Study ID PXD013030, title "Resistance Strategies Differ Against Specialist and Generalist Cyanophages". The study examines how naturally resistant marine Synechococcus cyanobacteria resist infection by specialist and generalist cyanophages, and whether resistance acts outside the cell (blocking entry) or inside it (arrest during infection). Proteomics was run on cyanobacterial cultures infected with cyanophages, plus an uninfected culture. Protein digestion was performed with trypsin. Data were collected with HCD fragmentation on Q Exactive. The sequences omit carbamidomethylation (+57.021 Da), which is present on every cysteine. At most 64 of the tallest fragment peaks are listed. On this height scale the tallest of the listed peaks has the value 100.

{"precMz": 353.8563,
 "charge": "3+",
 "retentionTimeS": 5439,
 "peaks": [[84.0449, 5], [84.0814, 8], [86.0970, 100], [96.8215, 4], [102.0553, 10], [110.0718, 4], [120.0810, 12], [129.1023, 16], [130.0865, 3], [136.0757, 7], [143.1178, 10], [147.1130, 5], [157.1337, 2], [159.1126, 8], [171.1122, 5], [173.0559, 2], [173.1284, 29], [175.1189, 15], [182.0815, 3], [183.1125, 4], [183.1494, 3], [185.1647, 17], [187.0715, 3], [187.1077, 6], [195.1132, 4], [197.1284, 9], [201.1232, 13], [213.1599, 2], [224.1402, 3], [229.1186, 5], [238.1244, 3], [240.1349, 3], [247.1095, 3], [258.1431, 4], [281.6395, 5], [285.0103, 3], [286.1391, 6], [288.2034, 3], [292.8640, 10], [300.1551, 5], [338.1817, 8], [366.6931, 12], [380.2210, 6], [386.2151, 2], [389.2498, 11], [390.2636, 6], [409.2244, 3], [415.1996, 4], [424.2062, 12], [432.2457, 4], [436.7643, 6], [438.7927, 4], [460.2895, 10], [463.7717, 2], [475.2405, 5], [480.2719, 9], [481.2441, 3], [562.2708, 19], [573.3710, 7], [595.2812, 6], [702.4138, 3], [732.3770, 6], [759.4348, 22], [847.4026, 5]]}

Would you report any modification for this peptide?
No modification to report.

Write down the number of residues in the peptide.
It has 9 residues.

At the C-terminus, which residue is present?
It is arginine (R).

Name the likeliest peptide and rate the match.
VLDGLSHYR (prob. 0.99)

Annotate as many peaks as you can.
Imm-L/I 86.10
Imm-H 110.07
Imm-Y 136.08
GL-CO internal 143.12
GL internal 171.11
DG internal 173.06
LS-CO internal 173.13
y1+ 175.12
LS-H2O internal 183.11
a2+ 185.16
LS internal 201.12
b2+ 213.16
LD internal 229.12
y3++ 238.12
GLS-H2O internal 240.13
GLS internal 258.14
y4++ 281.64
LDG internal 286.14
y2+ 338.18
y6++ 366.69
y7-H2O++ 415.20
y7++ 424.21
y3+ 475.24
y4+ 562.27
y6+ 732.38
y7+ 847.40

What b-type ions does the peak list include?
b2.

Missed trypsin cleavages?
It has none.

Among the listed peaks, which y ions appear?
y1, y2, y3, y4, y6 and y7.

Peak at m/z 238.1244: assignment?
m/z 238.1244 is due to y3++, that is, the last 3 residues (HYR), charge 2+.